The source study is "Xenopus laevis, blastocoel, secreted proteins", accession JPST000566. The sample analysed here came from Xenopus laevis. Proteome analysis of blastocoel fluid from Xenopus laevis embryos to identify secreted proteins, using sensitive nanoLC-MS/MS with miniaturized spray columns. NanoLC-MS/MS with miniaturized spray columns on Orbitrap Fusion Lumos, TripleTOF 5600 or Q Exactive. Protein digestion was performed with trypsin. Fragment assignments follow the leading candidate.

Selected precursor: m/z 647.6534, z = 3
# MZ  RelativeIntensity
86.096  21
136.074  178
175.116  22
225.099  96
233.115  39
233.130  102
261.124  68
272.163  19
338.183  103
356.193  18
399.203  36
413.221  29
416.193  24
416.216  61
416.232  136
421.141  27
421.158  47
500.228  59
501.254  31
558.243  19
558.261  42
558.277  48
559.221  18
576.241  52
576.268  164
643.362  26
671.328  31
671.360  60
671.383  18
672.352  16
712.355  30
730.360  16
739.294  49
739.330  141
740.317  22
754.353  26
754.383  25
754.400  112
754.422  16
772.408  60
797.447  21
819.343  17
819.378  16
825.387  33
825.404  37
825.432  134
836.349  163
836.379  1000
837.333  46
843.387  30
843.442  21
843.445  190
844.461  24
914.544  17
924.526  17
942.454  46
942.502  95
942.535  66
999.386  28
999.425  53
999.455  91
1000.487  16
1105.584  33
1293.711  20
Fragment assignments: 175.116 y(1) +R, 416.232 y(4) +PSG, 576.268 y(5) +C(cam), 739.330 y(6) +Y, 836.379 y(7) +P, 999.425 y(8) +Y, 500.228 y(8)²⁺, 225.099 b(2) +SH, 338.183 b(3) +L, 501.254 b(4) +Y, 558.261 b(5) +G, 671.360 b(6) +I, 772.408 b(7) +T, 843.442 b(8) +A, 942.502 b(9) +V, 1105.584 b(10) +Y, 399.203 y(4)-NH3, 558.243 y(5)-H2O, 559.221 y(5)-NH3, 819.343 y(7)-NH3, 712.355 y(13)-NH3²⁺, 754.383 b(7)-H2O, 825.432 b(8)-H2O, 413.221 b(8)-H2O²⁺, 924.526 b(9)-H2O, 754.353 b(13)-H2O²⁺, 643.362 a(6), 233.130 internal YP-CO, 261.124 internal YP, 272.163 internal GIT, 421.158 internal PYC(cam), 86.096 imm. L/I, 136.074 imm. Y, 672.352 b(6) isotope
Matches: {"SHLYGITAVYPYC(cam)PSGR": "99%"}
Formula: C88H129N23O25S
Precursor error: +6.8 ppm
Matched intensity: 68%
Cleavages seen: 13 of 16
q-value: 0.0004
Neutral mass: 1939.938 Da
Order taken from the database: S1-H2, P14-G16